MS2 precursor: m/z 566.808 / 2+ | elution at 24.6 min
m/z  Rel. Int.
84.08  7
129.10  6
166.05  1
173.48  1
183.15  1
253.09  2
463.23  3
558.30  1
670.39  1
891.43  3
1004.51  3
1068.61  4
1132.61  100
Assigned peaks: 84.08 Imm-K-NH3 | 166.05 y1 | 253.09 y2 | 463.23 y4 | 558.30 prec-NH3(2+) | 670.39 b6 | 891.43 y8 | 1004.51 y9 | 1132.61 prec
Putative peptide: KLENGKPLSM[Oxidation] (90%)
Mods: oxidation on M10 | Formula: C48H85N13O16S | Explained intensity: 91% | Bonds covered: 5 of 9 | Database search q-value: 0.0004 | Protein match: Zinc finger E-box-binding homeobox 2 (ZEB2, O60315) | Protein positions: 372-381 | Organism: Homo sapiens | Observed mass: 1131.601 Da

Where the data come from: Origin (species): Homo sapiens. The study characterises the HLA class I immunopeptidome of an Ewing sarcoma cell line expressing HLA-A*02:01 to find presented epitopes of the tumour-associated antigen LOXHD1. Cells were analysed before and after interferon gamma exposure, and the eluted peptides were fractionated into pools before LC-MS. Conditions of this sample: run type: fraction series; strain: SK-N-MC expressing HLA-A*02:01; material: cells; health: Ewing sarcoma; treatment: untreated; extract: HLA class I peptides (bb7.2 immunoprecipitation); fraction: 5. Peptides analyzed as is, no protease digest. Measurements were performed with Orbitrap Fusion as the instrument.